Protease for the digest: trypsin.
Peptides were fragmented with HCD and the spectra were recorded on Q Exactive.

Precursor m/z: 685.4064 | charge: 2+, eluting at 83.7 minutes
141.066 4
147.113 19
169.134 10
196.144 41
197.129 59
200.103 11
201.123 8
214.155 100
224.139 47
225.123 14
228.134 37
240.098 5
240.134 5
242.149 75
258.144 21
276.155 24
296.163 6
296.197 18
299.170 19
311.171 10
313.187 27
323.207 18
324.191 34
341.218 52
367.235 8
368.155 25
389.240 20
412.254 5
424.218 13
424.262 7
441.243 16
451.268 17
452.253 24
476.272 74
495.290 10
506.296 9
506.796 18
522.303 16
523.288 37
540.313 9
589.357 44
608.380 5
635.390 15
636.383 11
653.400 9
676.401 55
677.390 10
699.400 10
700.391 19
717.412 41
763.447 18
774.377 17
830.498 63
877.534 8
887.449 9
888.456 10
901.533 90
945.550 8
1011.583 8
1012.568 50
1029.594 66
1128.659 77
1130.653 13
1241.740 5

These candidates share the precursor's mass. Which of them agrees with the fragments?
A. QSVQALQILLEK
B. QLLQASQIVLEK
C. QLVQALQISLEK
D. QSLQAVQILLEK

C (QLVQALQISLEK). b and y ions matched in the spectrum: 4 for A, 6 for B, 16 for C and 4 for D.

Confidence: confident
Interpreted peaks: 214.16 a2, 901.53 y8, 1128.66 y10, 242.15 b2, 476.27 y4, 1029.59 y9, 830.50 y7, 676.40 p-H2O^2, 341.22 b3, 1012.57 y9-NH3, 224.14 b2-H2O, 589.36 y5, 717.41 y6, 228.13 internal VQ, 523.29 b5-NH3, 324.19 b3-NH3, 313.19 internal QAL, 452.25 b4-NH3, 276.16 y2, 258.14 y2-H2O, 389.24 y3, 147.11 y1, 700.39 y6-NH3, 299.17 internal VQA, 323.21 b3-H2O, 763.45 b7-H2O, 451.27 y8^2, 441.24 internal QALQ, 522.30 b5-H2O, 635.39 b6-H2O, 225.12 b2-NH3, 200.10 internal QA, 699.40 y6-H2O, 506.30 y9-H2O^2, 653.40 b6, 540.31 b5, 201.12 internal IS, 1011.58 y9-H2O, 412.25 internal LVQA, 1241.74 y11